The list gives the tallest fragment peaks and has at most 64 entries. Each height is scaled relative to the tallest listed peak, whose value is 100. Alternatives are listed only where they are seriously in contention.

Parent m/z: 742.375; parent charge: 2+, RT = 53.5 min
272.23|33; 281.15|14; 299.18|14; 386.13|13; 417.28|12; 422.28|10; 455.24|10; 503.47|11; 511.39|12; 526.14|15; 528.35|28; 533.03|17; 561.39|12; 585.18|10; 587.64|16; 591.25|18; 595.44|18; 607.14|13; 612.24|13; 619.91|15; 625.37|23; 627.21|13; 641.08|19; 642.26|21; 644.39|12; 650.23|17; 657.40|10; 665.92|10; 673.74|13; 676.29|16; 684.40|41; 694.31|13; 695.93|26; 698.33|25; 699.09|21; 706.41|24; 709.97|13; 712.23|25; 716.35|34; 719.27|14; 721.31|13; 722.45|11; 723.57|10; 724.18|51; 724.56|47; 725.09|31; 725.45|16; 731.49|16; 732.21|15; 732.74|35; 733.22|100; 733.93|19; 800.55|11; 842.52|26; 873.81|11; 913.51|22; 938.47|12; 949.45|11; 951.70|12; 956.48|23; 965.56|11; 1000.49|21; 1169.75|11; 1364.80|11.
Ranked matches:
  APDLSSASAGVAANPR: 99%
Modifications: none | Elemental formula: C61H102N20O23 | Calculated mass: 1482.7427 Da | Matched intensity: 27% | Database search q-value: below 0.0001 | Protein match: SH3 domain-containing protein (AB1Y20_015036, A0AB34K077) | Position in protein: 1256-1271 | Precursor neutral mass: 1482.735 Da | Order taken from the database: A1-S5, S8-A9, G10-V11, P15-R16
Assignments: y2 272.23, y3 386.13, y5 528.35, y7 684.40, y9 842.52, y10 913.51, y11 1000.49, b7 642.26, b11 956.48, b11-18 938.47, precursor-18^2+ 733.22

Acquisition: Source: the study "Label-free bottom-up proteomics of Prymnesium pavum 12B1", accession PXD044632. The sample is from Prymnesium parvum. Recorded for this sample: strain: 12B1; material: lyophilized cell pellet; extract: tryptic peptides (urea/SDS lysate). Proteins were proteolysed with trypsin. Instrument and fragmentation method: Orbitrap Fusion, CID. The fragment scans are low resolution (about ±0.5 m/z).